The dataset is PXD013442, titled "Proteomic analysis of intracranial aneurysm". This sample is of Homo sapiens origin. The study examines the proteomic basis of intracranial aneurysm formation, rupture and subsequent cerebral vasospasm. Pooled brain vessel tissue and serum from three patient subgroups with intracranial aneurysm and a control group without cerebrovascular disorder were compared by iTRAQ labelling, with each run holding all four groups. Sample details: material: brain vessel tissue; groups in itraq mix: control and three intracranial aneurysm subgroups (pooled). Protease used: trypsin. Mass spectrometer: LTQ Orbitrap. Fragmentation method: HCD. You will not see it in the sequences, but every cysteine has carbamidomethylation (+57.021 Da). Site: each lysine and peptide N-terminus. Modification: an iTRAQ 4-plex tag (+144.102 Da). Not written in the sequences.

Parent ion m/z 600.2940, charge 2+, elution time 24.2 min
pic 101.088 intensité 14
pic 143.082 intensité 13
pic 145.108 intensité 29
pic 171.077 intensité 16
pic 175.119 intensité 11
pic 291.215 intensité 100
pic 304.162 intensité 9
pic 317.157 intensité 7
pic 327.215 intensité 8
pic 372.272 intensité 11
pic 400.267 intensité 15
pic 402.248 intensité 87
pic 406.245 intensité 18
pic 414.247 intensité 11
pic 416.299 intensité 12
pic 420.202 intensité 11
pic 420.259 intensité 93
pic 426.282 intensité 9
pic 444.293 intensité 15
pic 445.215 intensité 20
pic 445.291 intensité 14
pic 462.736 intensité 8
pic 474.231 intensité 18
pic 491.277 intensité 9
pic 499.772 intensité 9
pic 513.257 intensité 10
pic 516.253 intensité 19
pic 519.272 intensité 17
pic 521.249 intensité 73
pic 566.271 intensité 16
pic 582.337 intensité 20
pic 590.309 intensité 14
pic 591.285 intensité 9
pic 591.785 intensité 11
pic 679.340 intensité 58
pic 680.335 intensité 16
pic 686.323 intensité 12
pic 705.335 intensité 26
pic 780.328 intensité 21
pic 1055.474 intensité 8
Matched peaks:
* 291.215 = y1 +K
* 420.259 = y2 +E
* 679.340 = y5 +GSD
* 521.249 = b3 +FND
* 780.328 = b6 +GSD
* 402.248 = y2-H2O
* 591.285 = parent-H2O++
* 591.785 = parent-NH3++
* 145.108 = tag ion
Best hit: FNDGSDEK
Estimated probability: 90%
Modifications: only the fixed ones; Molecular formula: C45[13C]6H78N12[15N]2O19; Cleavages seen: 3 of 7; Source protein: ATP synthase F(1) complex subunit alpha, mitochondrial (ATP5F1A, P25705); Protein positions: 232-239; Measured neutral mass: 1198.573 Da; Residues whose order the peaks leave open: F1-D3, G4-D6